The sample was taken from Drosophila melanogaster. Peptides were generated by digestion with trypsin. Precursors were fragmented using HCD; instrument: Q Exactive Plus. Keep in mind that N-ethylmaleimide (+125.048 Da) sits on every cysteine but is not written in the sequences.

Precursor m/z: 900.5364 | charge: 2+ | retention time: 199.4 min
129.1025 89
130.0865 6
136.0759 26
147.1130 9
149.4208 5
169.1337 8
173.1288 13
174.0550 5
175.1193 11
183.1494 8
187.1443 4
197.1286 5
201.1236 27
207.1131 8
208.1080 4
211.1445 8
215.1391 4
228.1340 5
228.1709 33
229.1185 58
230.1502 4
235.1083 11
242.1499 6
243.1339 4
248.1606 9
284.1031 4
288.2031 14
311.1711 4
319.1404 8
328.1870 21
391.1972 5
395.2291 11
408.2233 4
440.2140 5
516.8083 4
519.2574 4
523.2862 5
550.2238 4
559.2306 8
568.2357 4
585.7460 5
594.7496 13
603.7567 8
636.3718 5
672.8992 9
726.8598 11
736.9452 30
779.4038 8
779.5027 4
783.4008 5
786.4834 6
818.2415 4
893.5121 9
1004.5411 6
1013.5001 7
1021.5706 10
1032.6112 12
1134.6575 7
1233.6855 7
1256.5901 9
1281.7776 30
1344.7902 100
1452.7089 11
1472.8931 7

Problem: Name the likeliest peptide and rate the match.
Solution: DIVKPLIQGSLLQFTK, probability 99%

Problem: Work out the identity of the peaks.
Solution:
129.10 y1-H2O
130.09 y1-NH3
147.11 y1
183.15 internal PL-CO
201.12 a2
211.14 internal PL
228.17 internal VK
229.12 b2
230.15 y2-H2O
242.15 internal IQ
248.16 y2
328.19 b3
395.23 y3
523.29 y4
636.37 y5
672.90 y12²⁺
736.95 y13²⁺
779.50 b7
786.48 y14²⁺
893.51 y8
1004.54 y9-NH3
1021.57 y9
1134.66 y10
1344.79 y12
1472.89 y13

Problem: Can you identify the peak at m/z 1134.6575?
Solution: Ion: y10. m/z: 1134.6575. Corresponds to the last 10 residues (IQGSLLQFTK), charge 1+.

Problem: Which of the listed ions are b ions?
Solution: b2, b3 and b7.